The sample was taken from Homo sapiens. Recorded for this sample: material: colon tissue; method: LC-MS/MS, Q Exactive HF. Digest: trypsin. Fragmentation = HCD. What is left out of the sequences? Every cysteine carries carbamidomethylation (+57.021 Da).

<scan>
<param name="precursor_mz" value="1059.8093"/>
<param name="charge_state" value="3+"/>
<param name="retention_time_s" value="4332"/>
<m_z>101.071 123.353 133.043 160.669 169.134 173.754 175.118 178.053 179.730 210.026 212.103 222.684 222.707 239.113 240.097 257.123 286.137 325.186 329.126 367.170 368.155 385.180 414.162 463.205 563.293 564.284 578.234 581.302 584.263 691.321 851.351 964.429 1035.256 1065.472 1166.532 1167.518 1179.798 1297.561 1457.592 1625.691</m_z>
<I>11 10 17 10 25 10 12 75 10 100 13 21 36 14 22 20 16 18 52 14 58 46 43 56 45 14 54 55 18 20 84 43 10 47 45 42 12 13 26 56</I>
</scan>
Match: QQQPVPNSDAVLNCPACMTTLCLDCQR at M+1 - very likely, 90%
PTMs: only the fixed ones; Molecular formula: C127H210N40O45S5; Calculated mass: 3175.3977 Da; Intensity explained: 72%; Backbone bonds with an ion: 14 of 26; Taxon: Homo sapiens; Measured neutral mass: 3176.406 Da (M+1 peak); Stretches of unproven order: P4-V5, P6-C14, P15-A16, C25-Q26
Fragment assignments: y_6+ 851.351, b_3-NH3+ 368.155, y_13+ 1625.691, y_3+ 463.205, b_5+ 581.302, y_4+ 578.234, internal CPA 329.126, y_8+ 1065.472, b_3+ 385.180, b_5-H2O+ 563.293, y_9+ 1166.532, y_7+ 964.429, internal PNSD 414.162, y_11+ 1457.592, b_2-NH3+ 240.097, y_5+ 691.321, b_2+ 257.123, internal PNSDAV 584.263, internal QPV 325.186, Imm-C(cam) 133.043, internal DAV 286.137, b_2-H2O+ 239.113, b_5-NH3+ 564.284, b_3-H2O+ 367.170, y_10+ 1297.561, internal PN 212.103, y_1+ 175.118, a_1+ 101.071